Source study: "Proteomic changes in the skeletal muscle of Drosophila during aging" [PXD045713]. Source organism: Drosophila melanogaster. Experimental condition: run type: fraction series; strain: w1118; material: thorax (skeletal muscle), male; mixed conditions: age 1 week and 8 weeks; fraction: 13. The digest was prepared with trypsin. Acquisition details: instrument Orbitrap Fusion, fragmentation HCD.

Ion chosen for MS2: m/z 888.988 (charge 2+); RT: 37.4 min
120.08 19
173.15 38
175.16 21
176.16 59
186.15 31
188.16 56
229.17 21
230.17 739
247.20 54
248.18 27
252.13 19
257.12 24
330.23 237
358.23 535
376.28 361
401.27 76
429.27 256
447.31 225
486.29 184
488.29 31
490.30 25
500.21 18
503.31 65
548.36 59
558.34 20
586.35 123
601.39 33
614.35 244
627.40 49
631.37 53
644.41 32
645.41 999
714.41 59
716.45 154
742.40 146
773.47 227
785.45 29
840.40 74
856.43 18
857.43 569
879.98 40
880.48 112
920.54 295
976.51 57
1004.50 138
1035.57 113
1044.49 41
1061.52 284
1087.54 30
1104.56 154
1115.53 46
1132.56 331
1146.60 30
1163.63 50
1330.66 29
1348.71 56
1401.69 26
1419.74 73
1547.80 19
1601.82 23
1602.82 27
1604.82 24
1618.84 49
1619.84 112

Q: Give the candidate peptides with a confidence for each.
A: (+229.16)-QAGQQDFGAPTAK(+229.16) 99%

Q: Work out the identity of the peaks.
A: 645.41 y(4), 230.17 cleaved tag, 857.43 b(6), 358.23 b(1), 376.28 y(1), 1132.56 b(9), 920.54 y(7), 1061.52 b(8), 429.27 b(2), 614.35 b(4), 330.23 a(1), 773.47 y(6), 447.31 y(2), 486.29 b(3), 716.45 y(5), 1104.56 a(9), 742.40 b(5), 1004.50 b(7), 586.35 a(4), 1035.57 y(8), 880.48 precursor-NH3++, 401.27 a(2), 840.40 b(6)-NH3, 1419.74 y(12), 548.36 y(3), 714.41 a(5), 976.51 a(7), 1348.71 y(11), 1163.63 y(9), 627.40 y(4)-H2O, 1115.53 b(9)-NH3, 1044.49 b(8)-NH3, 879.98 precursor-H2O++, 1146.60 y(9)-NH3, 1330.66 b(11), 1401.69 b(12), 257.12 int. QQ, 120.08 immonium F

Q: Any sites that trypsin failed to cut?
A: It has none.

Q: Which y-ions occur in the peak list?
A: y1, y2, y3, y4, y5, y6, y7, y8, y9, y11 and y12.

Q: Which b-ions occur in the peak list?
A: b1, b2, b3, b4, b5, b6, b7, b8, b9, b11 and b12.

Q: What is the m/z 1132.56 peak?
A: m/z 1132.56, ion b(9), the first 9 residues (QAGQQDFGA), charge 1+.